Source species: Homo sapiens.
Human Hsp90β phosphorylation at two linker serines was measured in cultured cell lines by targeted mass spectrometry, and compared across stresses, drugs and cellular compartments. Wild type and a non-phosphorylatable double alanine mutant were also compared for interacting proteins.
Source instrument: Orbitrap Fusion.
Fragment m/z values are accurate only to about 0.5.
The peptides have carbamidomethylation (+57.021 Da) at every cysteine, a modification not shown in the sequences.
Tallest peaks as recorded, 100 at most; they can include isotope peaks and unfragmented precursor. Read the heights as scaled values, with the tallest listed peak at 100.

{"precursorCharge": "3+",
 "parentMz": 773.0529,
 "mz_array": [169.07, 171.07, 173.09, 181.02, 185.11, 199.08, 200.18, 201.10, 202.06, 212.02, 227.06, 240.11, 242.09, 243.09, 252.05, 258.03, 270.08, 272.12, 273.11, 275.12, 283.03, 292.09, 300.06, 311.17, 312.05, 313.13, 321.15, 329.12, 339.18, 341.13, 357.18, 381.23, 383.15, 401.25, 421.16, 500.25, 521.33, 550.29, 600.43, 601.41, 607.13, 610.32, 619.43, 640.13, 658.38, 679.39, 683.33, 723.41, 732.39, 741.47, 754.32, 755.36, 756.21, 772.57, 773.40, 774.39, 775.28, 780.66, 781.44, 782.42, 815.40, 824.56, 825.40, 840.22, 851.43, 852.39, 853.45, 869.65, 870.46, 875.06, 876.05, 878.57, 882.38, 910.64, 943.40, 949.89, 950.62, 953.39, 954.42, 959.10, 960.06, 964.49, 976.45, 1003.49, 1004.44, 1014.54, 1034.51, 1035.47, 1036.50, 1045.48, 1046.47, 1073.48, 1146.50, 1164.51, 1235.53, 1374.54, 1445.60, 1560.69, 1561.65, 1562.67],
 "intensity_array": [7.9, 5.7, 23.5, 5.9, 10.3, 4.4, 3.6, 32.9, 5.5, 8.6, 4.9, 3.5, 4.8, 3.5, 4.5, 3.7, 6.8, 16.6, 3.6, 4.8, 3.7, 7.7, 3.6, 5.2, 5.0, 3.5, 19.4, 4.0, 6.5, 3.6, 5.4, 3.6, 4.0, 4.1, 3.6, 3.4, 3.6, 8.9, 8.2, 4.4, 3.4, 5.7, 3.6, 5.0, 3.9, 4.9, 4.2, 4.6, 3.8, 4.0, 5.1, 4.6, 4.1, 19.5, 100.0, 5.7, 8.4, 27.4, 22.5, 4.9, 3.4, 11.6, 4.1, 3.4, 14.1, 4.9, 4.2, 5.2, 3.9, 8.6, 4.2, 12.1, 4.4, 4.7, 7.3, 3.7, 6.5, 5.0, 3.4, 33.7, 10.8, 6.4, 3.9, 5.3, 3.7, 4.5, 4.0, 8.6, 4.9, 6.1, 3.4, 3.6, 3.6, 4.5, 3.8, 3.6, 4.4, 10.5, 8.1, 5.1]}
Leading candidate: SLAEPATSPGGNAEALATEGGDK[Label:13C(6)15N(2)]R[Label:13C(6)15N(4)] (prob. 0.99)
Modified residues: a heavy SILAC label on K23 and a heavy SILAC label on R24 | Formula: C82[13C]12H155N23[15N]6O38 | Precursor mass error: +2.4 ppm | Cleavages seen: 17 of 23 | Species: Homo sapiens | Neutral mass: 2316.137 Da | Stretches of unproven order: S1-L2, G10-N12, A17-T18, G20-D22
Ions assigned:
  173.09 a2+
  185.11 y1+
  201.10 b2+
  272.12 b3+
  321.15 y2+
  383.15 b4-H2O+
  401.25 b4+
  550.29 y5+
  679.39 y6+
  732.39 y15++
  780.66 y16++
  824.56 y17++
  851.43 y8+
  852.39 y8+ iso1
  875.06 y18++
  910.64 y19++
  959.10 y20++
  964.49 y9+
  1035.47 y10+
  1036.50 y10+ iso1
  1164.51 y11+
  1235.53 y12+
  1560.69 y16+
  1561.65 y16+ iso1